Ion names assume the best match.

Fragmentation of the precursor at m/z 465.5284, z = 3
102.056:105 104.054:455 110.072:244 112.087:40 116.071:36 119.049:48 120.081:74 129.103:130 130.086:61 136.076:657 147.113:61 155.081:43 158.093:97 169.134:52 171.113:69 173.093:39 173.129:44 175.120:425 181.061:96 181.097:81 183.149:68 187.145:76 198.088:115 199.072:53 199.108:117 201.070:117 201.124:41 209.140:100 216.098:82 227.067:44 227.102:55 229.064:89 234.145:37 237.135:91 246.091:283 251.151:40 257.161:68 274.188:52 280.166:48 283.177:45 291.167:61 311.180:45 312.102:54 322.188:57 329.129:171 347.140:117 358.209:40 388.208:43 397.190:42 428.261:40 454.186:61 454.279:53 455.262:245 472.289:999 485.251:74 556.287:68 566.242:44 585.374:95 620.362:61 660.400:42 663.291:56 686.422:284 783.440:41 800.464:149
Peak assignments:
102.056	imm E
104.054	imm M
110.072	imm H
112.087	imm R-NH3
136.076	imm Y
158.093	y1-NH3
175.120	y1
209.140	a2
237.135	b2
454.186	b4
566.242	y4
663.291	y5
Candidate: HVGC[Carbamidomethyl]YDPEMMR
Confidence: confident, 98%
Modifications: carbamidomethylation on C4 | Elemental formula: C57H87N17O18S3 | Calculated monoisotopic mass: 1393.5577 Da | Precursor mass error: +4.1 ppm | Intensity explained: 32% | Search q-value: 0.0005 | Neutral mass: 1393.563 Da
Probable co-eluting peptide: MNTIPTVR, 2+, precursor 466.26. Ions: b2 246.091, y2 274.188, b3 347.140, y4 472.289, y5 585.374, y6 686.422, y7 800.464

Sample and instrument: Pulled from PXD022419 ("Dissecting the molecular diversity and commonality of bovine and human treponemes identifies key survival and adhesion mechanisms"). Sample details: material: cell pellet. The digesting enzyme was trypsin. Data were collected on Q Exactive.